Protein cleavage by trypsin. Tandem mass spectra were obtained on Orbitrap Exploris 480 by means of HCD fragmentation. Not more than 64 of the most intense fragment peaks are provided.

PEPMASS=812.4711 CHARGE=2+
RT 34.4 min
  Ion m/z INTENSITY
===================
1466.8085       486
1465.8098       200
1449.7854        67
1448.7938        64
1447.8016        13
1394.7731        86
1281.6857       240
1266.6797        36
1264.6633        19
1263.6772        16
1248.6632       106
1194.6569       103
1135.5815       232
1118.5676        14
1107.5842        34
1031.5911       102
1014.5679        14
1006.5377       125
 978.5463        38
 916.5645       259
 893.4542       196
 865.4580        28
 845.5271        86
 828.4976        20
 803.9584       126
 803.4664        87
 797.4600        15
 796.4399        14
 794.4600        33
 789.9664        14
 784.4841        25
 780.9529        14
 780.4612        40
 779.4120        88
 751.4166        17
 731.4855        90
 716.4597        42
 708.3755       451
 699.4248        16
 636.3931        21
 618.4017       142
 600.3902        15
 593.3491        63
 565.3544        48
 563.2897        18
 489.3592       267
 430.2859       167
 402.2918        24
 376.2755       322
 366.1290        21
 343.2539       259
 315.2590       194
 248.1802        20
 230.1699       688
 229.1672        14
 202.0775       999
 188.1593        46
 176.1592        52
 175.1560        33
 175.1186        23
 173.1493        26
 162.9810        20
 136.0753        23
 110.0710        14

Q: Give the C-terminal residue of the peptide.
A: K (lysine).

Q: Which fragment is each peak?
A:
376.2755: y(1)
489.3592: y(2)
618.4017: y(3)
731.4855: y(4)
845.5271: y(5)
916.5645: y(6)
1031.5911: y(7)
1194.6569: y(8)
1281.6857: y(9)
343.2539: b(1)
430.2859: b(2)
593.3491: b(3)
708.3755: b(4)
779.4120: b(5)
893.4542: b(6)
1006.5377: b(7)
1135.5815: b(8)
1248.6632: b(9)
600.3902: y(3)-H2O
828.4976: y(5)-NH3
1014.5679: y(7)-NH3
1263.6772: y(9)-H2O
1264.6633: y(9)-NH3
315.2590: a(1)
402.2918: a(2)
565.3544: a(3)
751.4166: a(5)
865.4580: a(6)
978.5463: a(7)
1107.5842: a(8)
803.4664: parent-H2O²⁺
803.9584: parent-NH3²⁺
366.1290: internal SYD
136.0753: Imm-Y
230.1699: intact tag

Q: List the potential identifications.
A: (tmt)-LSYDANLELK(tmt) (prob. 99%)

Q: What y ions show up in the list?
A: y1, y2, y3, y4, y5, y6, y7, y8 and y9.